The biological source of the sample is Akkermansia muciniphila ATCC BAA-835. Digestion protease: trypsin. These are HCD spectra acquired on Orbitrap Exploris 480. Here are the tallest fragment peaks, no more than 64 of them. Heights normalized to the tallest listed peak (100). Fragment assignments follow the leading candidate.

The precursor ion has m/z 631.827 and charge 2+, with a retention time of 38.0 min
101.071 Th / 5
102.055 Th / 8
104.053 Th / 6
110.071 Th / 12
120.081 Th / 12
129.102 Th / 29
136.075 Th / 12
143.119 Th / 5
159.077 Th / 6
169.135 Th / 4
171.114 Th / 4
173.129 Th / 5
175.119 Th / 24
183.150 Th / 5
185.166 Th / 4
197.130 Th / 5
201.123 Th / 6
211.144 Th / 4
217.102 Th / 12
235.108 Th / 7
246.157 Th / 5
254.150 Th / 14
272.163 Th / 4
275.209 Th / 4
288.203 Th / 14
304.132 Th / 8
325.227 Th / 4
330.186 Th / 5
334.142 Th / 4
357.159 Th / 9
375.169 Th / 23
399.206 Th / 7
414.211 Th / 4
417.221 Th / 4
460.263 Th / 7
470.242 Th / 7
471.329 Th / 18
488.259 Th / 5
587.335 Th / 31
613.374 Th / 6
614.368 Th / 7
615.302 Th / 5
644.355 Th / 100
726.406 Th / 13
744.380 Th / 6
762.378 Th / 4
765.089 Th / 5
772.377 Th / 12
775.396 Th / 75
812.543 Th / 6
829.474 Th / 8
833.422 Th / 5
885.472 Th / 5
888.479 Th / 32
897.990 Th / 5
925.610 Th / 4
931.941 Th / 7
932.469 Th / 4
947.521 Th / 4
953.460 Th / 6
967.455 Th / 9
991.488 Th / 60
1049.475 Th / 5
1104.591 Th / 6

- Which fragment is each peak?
  175.119 [y1] | 246.157 [y2] | 587.335 [y5] | 644.355 [y6] | 775.396 [y7] | 888.479 [y8] | 991.488 [y9] | 159.077 [b2] | 272.163 [b3] | 375.169 [b4] | 488.259 [b5] | 254.150 [b3-H2O] | 357.159 [b4-H2O] | 470.242 [b5-H2O] | 460.263 [a5] | 173.129 [int(SI-CO)] | 183.150 [int(PL-CO)] | 201.123 [int(SI)] | 211.144 [int(PL)] | 217.102 [int(IC)] | 304.132 [int(SIC)] | 330.186 [int(ICL)] | 399.206 [int(LMGP)] | 417.221 [int(SICL)] | 104.053 [immonium M]

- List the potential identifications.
  ASICLMGPLMAR
Est. probability: 99%
Alternative assignments: none